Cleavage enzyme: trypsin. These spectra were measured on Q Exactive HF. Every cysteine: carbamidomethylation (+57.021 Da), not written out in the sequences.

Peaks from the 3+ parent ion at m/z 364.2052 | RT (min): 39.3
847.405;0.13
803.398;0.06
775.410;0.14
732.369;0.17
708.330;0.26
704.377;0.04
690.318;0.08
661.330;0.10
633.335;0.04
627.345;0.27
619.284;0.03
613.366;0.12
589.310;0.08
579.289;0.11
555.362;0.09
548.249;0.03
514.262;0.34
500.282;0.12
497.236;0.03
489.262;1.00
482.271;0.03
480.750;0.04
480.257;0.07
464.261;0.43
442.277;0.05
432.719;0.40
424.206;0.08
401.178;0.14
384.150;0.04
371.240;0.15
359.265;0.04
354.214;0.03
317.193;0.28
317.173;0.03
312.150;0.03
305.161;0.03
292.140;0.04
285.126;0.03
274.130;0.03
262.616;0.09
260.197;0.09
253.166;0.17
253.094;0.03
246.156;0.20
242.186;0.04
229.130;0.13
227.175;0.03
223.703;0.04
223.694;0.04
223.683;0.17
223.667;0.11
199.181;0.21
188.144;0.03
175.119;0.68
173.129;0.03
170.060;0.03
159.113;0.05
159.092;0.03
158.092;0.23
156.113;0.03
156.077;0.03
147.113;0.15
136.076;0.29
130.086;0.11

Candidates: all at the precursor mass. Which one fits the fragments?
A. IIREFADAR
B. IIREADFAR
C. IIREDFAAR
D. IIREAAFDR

C. Matched b and y fragment ions: 7 for A, 7 for B, 10 for C and 6 for D.

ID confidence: confident
Fragment annotation: y1 = 175.12, y2 = 246.16, y3 = 317.19, y4 = 464.26, y5 = 579.29, y6 = 708.33, y7^2 = 432.72, y8^2 = 489.26, b2 = 227.18, b5 = 627.35, y1-17 = 158.09, y2-17 = 229.13, y6-18 = 690.32, y7-17 = 847.41, y7-17^2 = 424.21, y8-18^2 = 480.26, y8-17^2 = 480.75, a2 = 199.18, int RED = 401.18, int IRED = 514.26, int REDF = 548.25